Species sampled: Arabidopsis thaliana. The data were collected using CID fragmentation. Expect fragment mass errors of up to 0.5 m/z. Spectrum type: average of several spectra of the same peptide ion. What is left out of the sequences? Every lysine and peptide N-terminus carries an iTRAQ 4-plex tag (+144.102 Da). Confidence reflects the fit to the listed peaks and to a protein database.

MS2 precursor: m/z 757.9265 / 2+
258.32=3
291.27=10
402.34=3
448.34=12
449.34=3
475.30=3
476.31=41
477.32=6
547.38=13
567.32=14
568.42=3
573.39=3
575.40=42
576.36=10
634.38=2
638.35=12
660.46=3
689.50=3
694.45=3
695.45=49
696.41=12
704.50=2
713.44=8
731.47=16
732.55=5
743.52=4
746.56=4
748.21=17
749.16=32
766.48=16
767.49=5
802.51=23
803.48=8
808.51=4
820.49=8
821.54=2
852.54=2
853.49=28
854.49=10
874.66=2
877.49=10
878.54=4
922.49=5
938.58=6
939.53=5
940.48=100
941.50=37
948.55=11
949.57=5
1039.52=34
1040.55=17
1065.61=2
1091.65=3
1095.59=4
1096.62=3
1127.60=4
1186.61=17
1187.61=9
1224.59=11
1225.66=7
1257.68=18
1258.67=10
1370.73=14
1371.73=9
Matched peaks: y1+ +K = 291.27, y3+ +FE = 567.32, y4+ +A = 638.35, y5+ +G = 695.45, y6+ +A = 766.48, y7+ +S = 853.49, y8+ +S = 940.48, y9+ +V = 1039.52, y10+ +F = 1186.61, y11+ +A = 1257.68, b1+ +L = 258.32, b3+ +AF = 476.31, b4+ +V = 575.40, b7+ +SSA = 820.49, b8+ +G = 877.49, b9+ +A = 948.55, b10+ +F = 1095.59, b11+ +E = 1224.59, y2-H2O+ = 402.34, y8-H2O+ = 922.49, b6-H2O+ = 731.47, b7-H2O+ = 802.51, a3+ = 448.34, a4+ = 547.38, a5+ = 634.38, precursor-H2O++ = 749.16, b3+ isotope = 477.32, y3+ isotope = 568.42, b4+ isotope = 576.36, y5+ isotope = 696.41, b6-H2O+ isotope = 732.55, y6+ isotope = 767.49, b7-H2O+ isotope = 803.48, b7+ isotope = 821.54, y7+ isotope = 854.49, b8+ isotope = 878.54, y8+ isotope = 941.50, b9+ isotope = 949.57, y9+ isotope = 1040.55, b10+ isotope = 1096.62, y10+ isotope = 1187.61, b11+ isotope = 1225.66, y11+ isotope = 1258.67
Putative peptide: LAFVSSAGAFEK
Probability correct: 99%
Other contenders: -
Modified residues: only the fixed ones | Calculated monoisotopic mass: 1513.8384 Da | Matched intensity: 87% | Protein match: Thylakoid lumenal 16.5 kDa protein, chloroplastic (At4g02530, O22773) | Position in protein: 191-202 | Order not shown by the fragments: none